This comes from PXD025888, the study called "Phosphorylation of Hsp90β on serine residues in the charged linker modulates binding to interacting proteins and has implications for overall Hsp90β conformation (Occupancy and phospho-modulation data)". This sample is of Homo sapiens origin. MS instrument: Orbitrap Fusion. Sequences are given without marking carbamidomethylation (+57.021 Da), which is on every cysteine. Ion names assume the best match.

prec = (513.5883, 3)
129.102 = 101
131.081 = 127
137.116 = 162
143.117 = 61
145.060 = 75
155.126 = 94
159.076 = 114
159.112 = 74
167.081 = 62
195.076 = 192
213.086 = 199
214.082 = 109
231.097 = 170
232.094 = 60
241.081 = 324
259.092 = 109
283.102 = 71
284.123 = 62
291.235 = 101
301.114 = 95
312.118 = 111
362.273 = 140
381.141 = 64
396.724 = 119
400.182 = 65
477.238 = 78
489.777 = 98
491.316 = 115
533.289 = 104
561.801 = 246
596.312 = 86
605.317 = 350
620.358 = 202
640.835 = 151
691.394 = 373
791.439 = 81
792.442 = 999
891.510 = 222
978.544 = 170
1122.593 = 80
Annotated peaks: 155.126 y1; 291.235 y2; 362.273 y3; 491.316 y4; 620.358 y5; 691.394 y6; 792.442 y7; 396.724 y7++; 891.510 y8; 978.544 y9; 489.777 y9++; 533.289 y10++; 1122.593 y11; 561.801 y11++; 605.317 y12++; 640.835 y13++; 259.092 b2; 137.116 y1-H2O; 596.312 y12-H2O++; 241.081 b2-H2O; 312.118 b3-H2O; 231.097 a2; 131.081 internal AS-CO; 145.060 internal SG; 159.076 internal AS; 214.082 internal SGS-H2O; 232.094 internal SGS
Rank 1: EEASGSSVTAEEAK[Label:13C(6)15N(2)]K[Label:13C(6)15N(2)]
Posterior probability: 99%
Other candidates: none
Formula: C49[13C]12H103N13[15N]4O28 | Monoisotopic mass: 1537.7442 Da | Error: -0.8 ppm | Matched intensity: 81% | Organism: Homo sapiens | Order not shown by the fragments: none